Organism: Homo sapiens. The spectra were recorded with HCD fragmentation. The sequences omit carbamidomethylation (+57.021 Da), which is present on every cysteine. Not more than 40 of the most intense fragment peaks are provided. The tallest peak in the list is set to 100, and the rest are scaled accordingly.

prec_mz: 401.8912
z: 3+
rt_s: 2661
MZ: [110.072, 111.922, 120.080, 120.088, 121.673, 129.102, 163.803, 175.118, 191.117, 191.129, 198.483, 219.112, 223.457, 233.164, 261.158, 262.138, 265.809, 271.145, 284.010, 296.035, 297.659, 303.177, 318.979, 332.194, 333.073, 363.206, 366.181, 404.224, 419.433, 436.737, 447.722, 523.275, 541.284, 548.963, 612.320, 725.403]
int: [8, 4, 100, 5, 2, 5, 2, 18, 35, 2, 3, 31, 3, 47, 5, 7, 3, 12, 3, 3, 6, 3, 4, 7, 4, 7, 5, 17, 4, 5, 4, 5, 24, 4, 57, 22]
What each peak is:
imm(H): 110.072
imm(F): 120.080
y1: 175.118
int FA-CO: 191.117
int FA: 219.112
a2: 233.164
b2: 261.158
y4-H2O++: 262.138
y4++: 271.145
y5-H2O++: 297.659
y2: 303.177
b3: 332.194
y6++: 363.206
int FAF: 366.181
y3: 404.224
y7++: 436.737
y4-H2O: 523.275
y4: 541.284
y5: 612.320
y6: 725.403
Best candidate: LFAFLAHTQR
Confidence: firm
Modifications: none
Chemical formula: C57H86N16O13
Monoisotopic mass: 1202.6560 Da
Organism: Homo sapiens
Observed mass: 1202.652 Da
Order not fixed by the main ion series: L1-F2